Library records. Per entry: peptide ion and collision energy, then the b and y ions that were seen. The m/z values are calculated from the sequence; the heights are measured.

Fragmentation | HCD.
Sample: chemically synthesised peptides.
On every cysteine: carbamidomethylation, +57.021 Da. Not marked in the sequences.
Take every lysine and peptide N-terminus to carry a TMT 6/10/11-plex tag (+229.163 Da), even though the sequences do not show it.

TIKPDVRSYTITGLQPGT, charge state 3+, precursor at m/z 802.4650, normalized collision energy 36
120.07/30 <y1>
177.09/100 <y2>
274.14/999 <y3>
331.22/80 <b1>
401.28/30 <b3^2+>
402.20/20 <y4>
444.30/70 <b2>
507.32/250 <b5^2+>
634.91/30 <b7^2+>
759.96/30 <b9^2+>
801.56/130 <b3>
810.48/100 <b10^2+>
867.02/100 <b11^2+>
917.55/120 <b12^2+>
946.06/869 <b13^2+>
1002.60/509 <b14^2+>
1013.64/410 <b5>
1066.63/500 <b15^2+>
1392.75/20 <y13>

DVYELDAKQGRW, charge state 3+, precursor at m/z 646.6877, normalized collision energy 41
205.10/90 <y1>
345.20/999 <b1>
361.20/30 <y2>
418.22/90 <y3>
444.27/659 <b2>
452.27/60 <y5^2+>
487.79/460 <y6^2+>
546.28/90 <y4>
601.85/70 <y8^2+>
607.33/579 <b3>
666.37/50 <y9^2+>
696.89/150 <b8^2+>
736.37/909 <b4>
747.90/100 <y10^2+>
760.92/90 <b9^2+>
789.43/110 <b10^2+>
797.43/260 <y11^2+>
849.46/140 <b5>
903.54/90 <y5>
964.48/849 <b6>
974.57/170 <y6>
1035.52/100 <b7>
1089.60/100 <y7>
1202.68/80 <y8>
1331.73/70 <y9>
1494.79/70 <y10>

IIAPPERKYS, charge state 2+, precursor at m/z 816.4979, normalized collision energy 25
343.25/699 <b1>
456.34/519 <b2>
527.38/999 <b3>
553.31/170 <y7^2+>
588.83/90 <y8^2+>
626.37/70 <y3>
645.37/150 <y9^2+>
682.44/170 <b8^2+>
763.98/559 <b9^2+>
782.47/260 <y4>
850.52/200 <b6>
1105.62/609 <y7>
1176.66/300 <y8>
1289.74/350 <y9>